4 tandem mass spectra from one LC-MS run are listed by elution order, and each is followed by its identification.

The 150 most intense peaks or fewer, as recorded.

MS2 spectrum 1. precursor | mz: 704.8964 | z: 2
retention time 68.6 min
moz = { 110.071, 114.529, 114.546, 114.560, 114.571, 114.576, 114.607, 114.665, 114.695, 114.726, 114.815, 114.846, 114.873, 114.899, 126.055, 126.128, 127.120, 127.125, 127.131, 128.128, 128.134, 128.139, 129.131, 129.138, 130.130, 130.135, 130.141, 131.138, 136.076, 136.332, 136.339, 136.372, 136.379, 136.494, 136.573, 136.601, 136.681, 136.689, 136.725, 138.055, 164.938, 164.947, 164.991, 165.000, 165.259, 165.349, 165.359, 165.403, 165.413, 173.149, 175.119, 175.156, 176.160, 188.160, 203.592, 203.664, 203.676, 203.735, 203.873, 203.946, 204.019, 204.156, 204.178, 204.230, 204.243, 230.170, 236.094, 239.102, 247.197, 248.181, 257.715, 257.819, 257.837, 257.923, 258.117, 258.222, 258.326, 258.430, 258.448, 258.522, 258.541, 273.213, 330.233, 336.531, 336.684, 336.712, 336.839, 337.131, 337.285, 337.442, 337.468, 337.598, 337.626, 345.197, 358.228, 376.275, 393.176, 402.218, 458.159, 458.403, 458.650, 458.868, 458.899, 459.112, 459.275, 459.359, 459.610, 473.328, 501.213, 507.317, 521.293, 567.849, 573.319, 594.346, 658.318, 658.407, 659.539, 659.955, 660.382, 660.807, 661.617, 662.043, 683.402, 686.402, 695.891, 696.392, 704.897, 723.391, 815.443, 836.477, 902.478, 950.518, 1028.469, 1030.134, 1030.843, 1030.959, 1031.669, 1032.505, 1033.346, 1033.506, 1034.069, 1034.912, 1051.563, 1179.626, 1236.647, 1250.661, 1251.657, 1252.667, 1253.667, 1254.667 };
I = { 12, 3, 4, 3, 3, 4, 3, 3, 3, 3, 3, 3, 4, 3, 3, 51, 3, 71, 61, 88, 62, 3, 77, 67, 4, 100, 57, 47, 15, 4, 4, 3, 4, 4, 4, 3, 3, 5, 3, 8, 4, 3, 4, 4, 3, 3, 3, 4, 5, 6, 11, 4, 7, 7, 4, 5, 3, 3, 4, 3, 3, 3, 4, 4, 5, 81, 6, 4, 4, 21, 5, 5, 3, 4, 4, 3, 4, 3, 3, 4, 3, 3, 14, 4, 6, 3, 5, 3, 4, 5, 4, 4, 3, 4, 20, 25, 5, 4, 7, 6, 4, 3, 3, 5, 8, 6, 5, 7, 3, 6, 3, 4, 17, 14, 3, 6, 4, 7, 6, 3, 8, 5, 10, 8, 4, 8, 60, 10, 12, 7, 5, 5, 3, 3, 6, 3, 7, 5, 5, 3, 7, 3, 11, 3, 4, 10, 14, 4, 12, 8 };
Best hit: (tmt)-QTNIESMK(tmt) [99%]
Elemental formula: C54[13C]8H107N13[15N]2O19S | Share of listed intensity explained: 64% | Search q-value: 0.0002 | Stretches of unproven order: none
Peaks accounted for: 126.13 reporter, 127.12 reporter, 127.13 reporter, 127.13 reporter, 128.13 reporter, 128.13 reporter, 128.14 reporter, 129.13 reporter, 129.14 reporter, 130.13 reporter, 130.14 reporter, 130.14 reporter, 131.14 reporter, 230.17 intact tag, 330.23 a1, 358.23 b1, 376.28 y1, 459.28 b2, 507.32 y2, 573.32 b3, 594.35 y3, 658.41 a4, 686.40 b4, 695.89 p-H2O++, 704.90 p++, 723.39 y4, 815.44 b5, 836.48 y5, 902.48 b6, 950.52 y6, 1051.56 y7

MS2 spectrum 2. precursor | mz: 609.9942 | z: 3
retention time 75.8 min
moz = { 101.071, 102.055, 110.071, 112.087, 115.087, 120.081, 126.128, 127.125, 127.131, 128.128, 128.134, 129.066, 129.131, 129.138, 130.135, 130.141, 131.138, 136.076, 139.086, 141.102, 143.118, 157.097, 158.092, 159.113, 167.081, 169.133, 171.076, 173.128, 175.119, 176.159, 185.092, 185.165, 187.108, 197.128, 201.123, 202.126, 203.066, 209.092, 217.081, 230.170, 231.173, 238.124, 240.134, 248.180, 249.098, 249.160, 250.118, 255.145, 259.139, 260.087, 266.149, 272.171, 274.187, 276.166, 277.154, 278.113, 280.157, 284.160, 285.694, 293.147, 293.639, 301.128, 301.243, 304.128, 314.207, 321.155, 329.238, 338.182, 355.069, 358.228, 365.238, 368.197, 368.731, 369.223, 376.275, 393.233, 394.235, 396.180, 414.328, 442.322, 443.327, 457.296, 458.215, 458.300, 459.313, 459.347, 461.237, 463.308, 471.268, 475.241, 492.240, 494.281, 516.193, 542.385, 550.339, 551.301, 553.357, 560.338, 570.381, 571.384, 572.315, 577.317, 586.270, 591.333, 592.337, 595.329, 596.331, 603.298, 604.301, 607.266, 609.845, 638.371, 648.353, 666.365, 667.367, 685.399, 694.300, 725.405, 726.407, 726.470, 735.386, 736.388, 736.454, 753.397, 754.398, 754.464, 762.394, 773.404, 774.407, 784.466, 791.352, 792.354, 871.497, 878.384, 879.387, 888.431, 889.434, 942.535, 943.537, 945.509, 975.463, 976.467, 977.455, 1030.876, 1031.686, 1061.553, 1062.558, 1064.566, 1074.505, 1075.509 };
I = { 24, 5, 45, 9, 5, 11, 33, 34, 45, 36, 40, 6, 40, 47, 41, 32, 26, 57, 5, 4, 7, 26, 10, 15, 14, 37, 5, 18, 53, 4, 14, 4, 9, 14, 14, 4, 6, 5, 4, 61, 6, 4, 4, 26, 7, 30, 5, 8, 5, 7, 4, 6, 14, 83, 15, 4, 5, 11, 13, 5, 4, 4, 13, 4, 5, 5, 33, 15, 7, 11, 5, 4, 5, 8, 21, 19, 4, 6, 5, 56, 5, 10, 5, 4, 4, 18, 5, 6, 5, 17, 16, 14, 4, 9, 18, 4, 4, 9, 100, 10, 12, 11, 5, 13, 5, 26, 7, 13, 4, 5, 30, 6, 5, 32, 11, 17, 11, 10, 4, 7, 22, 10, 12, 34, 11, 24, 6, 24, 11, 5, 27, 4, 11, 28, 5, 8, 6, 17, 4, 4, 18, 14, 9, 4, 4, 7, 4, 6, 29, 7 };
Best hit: (tmt)-VLQPSPVSPSDTDTR [99%]
Elemental formula: C75[13C]4H131N20[15N]O28 | Share of listed intensity explained: 48% | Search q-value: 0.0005 | Stretches of unproven order: P4-S5, T12-D13
Peaks accounted for: 101.07 immonium Q, 112.09 immonium R-NH3, 126.13 reporter, 127.13 reporter, 127.13 reporter, 128.13 reporter, 128.13 reporter, 129.13 reporter, 129.14 reporter, 130.14 reporter, 130.14 reporter, 131.14 reporter, 158.09 y1-NH3, 175.12 y1, 230.17 intact tag, 231.17 intact tag iso1, 259.14 y2-NH3, 266.15 internal-SPV-H2O, 276.17 y2, 284.16 internal-SPV, 301.24 a1, 329.24 b1, 396.18 y7++, 414.33 a2, 442.32 b2, 443.33 b2 iso1, 492.24 y4, 516.19 internal-PSDTD, 542.39 a3, 553.36 b3-NH3, 570.38 b3, 571.38 b3 iso1, 607.27 y5, 694.30 y6, 726.47 a5, 736.45 b5-H2O, 754.46 b5, 791.35 y7, 792.35 y7 iso1, 878.38 y8, 879.39 y8 iso1, 977.46 y9, 1074.51 y10, 1075.51 y10 iso1
Probably mixed in: (tmt)-YTTASVSDGLQHYR (3+, m/z 609.64): 338.18 y2, 475.24 y3, 494.28 b2, 595.33 b3, 603.30 y4, 666.37 b4, 753.40 b5, 773.40 y6, 888.43 y7, 975.46 y8

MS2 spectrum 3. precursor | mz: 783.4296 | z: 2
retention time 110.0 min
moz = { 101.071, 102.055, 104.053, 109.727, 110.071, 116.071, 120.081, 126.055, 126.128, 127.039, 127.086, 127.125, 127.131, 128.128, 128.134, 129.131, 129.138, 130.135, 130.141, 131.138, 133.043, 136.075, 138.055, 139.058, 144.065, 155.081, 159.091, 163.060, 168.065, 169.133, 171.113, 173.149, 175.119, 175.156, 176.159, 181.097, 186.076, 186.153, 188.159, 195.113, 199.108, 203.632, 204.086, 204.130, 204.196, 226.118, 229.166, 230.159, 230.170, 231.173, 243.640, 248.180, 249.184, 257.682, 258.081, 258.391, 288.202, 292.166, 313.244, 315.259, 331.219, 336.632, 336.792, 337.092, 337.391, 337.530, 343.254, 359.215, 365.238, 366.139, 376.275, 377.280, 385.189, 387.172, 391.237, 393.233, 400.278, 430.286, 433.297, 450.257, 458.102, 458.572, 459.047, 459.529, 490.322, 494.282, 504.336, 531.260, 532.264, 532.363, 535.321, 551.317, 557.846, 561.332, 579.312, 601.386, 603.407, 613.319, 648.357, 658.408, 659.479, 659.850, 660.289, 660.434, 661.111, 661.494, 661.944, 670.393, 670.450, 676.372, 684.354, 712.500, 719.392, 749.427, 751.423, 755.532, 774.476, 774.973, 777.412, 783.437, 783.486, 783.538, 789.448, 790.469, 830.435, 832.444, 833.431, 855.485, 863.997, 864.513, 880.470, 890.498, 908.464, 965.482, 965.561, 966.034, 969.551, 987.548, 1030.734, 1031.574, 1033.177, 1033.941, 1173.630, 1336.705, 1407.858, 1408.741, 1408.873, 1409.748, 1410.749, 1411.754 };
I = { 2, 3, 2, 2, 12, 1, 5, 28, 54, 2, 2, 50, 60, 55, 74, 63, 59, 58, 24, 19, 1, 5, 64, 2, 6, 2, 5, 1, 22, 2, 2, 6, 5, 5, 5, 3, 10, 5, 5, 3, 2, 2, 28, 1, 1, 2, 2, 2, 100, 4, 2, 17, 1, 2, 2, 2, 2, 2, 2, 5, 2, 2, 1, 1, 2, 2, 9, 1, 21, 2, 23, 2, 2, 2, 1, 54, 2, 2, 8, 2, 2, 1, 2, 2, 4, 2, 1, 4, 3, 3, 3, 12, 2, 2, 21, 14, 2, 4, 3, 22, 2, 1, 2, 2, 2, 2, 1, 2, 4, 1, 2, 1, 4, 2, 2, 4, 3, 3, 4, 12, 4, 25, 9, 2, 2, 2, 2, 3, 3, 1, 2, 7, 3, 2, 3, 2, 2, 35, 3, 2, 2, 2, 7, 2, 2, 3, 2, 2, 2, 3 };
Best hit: (tmt)-YWPTMGPQK(tmt) [99%]
Elemental formula: C68[13C]8H114N14[15N]2O17S | Share of listed intensity explained: 64% | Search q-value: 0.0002 | Stretches of unproven order: none
Peaks accounted for: 101.07 immonium Q, 104.05 immonium M, 126.13 reporter, 127.13 reporter, 127.13 reporter, 128.13 reporter, 128.13 reporter, 129.13 reporter, 129.14 reporter, 130.14 reporter, 130.14 reporter, 131.14 reporter, 136.08 immonium Y, 159.09 immonium W, 230.17 intact tag, 231.17 intact tag iso1, 365.24 a1, 376.28 y1, 377.28 y1 iso1, 385.19 internal-WPT, 387.17 internal-PTMG, 393.23 b1, 494.28 y7++, 504.34 y2, 551.32 a2, 579.31 b2, 601.39 y3, 658.41 y4, 777.41 b4, 789.45 y5, 890.50 y6, 965.48 b6, 987.55 y7, 1173.63 y8

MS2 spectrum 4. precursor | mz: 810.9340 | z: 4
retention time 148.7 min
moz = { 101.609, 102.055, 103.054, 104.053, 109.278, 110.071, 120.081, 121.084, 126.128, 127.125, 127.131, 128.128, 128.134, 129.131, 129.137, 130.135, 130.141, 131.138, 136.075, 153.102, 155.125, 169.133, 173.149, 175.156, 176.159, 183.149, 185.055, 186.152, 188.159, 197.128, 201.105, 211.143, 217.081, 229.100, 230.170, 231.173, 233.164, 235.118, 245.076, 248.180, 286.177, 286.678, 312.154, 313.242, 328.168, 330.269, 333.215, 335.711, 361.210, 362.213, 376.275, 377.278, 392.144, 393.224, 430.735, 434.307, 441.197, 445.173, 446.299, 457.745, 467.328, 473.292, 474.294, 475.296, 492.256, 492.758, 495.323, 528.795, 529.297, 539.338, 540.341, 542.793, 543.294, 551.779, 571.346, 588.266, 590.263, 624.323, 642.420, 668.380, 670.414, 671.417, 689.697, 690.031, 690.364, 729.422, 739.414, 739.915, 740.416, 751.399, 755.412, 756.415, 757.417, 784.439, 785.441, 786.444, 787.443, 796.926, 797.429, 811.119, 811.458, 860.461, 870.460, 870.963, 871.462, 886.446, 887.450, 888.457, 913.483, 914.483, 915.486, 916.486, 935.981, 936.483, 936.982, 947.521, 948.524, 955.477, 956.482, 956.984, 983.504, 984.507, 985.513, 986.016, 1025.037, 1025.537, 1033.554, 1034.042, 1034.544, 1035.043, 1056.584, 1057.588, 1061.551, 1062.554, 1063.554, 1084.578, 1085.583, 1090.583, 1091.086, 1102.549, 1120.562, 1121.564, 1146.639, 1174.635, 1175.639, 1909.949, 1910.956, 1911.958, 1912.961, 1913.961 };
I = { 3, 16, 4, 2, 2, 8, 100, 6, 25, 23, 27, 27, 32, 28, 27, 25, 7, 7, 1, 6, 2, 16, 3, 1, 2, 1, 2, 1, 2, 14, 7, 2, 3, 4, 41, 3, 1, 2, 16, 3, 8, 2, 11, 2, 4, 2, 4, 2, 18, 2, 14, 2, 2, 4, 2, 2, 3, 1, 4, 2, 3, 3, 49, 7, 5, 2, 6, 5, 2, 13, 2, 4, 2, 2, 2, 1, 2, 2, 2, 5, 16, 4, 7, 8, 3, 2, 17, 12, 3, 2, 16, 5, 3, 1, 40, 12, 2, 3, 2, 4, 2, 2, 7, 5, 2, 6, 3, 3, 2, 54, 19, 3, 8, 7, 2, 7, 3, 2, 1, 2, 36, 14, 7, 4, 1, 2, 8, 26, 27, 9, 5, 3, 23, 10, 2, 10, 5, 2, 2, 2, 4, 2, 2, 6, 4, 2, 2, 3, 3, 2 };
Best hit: (tmt)-MLPVDEFLPVMFDK(tmt)HPMSEYK(tmt) [99%]
Elemental formula: C142[13C]12H237N28[15N]3O38S3 | Share of listed intensity explained: 90% | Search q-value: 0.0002 | Stretches of unproven order: P9-V10
Peaks accounted for: 102.06 immonium E, 104.05 immonium M, 110.07 immonium H, 120.08 immonium F, 121.08 immonium F iso1, 126.13 reporter, 127.13 reporter, 127.13 reporter, 128.13 reporter, 128.13 reporter, 129.13 reporter, 129.14 reporter, 130.14 reporter, 130.14 reporter, 131.14 reporter, 136.08 immonium Y, 169.13 internal-PV-CO, 183.15 internal-LP-CO, 197.13 internal-PV, 201.11 internal-PM-CO, 211.14 internal-LP, 217.08 internal-SE, 229.10 internal-PM, 230.17 intact tag, 231.17 intact tag iso1, 235.12 internal-HP, 245.08 internal-DE, 312.15 internal-PVD, 328.17 internal-PVM, 333.22 a1, 361.21 b1, 362.21 b1 iso1, 376.28 y1, 377.28 y1 iso1, 392.14 internal-DEF, 441.20 internal-PVDE, 445.17 internal-PMSE, 446.30 a2, 467.33 internal-K(tmt)H-CO, 473.29 internal-DK(tmt), 474.29 b2, 475.30 b2 iso1, 492.26 y6++, 492.76 y6++ iso1, 495.32 internal-K(tmt)H, 539.34 y2, 540.34 y2 iso1, 551.78 y7-H2O++, 571.35 b3, 588.27 internal-PVDEF, 590.26 internal-PVMFD, 624.32 y11+++, 642.42 a4, 668.38 y3, 670.41 b4, 671.42 b4 iso1, 689.70 y13+++, 690.03 y13+++ iso1, 690.36 y13+++ iso2, 739.41 y8++, 739.92 y8++ iso1, 740.42 y8++ iso2, 751.40 internal-MFDK(tmt), 755.41 y4, 756.42 y4 iso1, 757.42 internal-FDK(tmt)H, 785.44 b5, 786.44 b5 iso1, 787.44 b5 iso2, 796.93 y9++, 797.43 y9++ iso1, 870.46 y10++, 870.96 y10++ iso1, 871.46 y10++ iso2, 886.45 y5, 887.45 y5 iso1, 914.48 b6, 915.49 b6 iso1, 916.49 b6 iso2, 935.98 y11++, 936.48 y11++ iso1, 936.98 y11++ iso2, 947.52 internal-PVMFDK(tmt), 948.52 internal-PVMFDK(tmt) iso1, 983.50 y6, 984.51 y6 iso1, 985.51 y6 iso2, 1025.04 y13-H2O++, 1025.54 y13-H2O++ iso1, 1033.55 a7, 1034.04 y13++, 1034.54 y13++ iso1, 1035.04 y13++ iso2, 1061.55 b7, 1062.55 b7 iso1, 1063.55 b7 iso2, 1090.58 y14++, 1091.09 y14++ iso1, 1102.55 y7-H2O, 1120.56 y7, 1121.56 y7 iso1, 1146.64 a8, 1174.64 b8, 1175.64 b8 iso1

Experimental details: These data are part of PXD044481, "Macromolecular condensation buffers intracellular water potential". The sample under study is from Mus musculus. Experimental condition: material: primary lung fibroblasts; tmt channels: control, hypoosmotic, hyperosmotic, low temperature, high temperature (duplicates) mixed in one run. Peptides were generated by digestion with trypsin. Fragmentation was carried out by HCD, with Q Exactive as the instrument.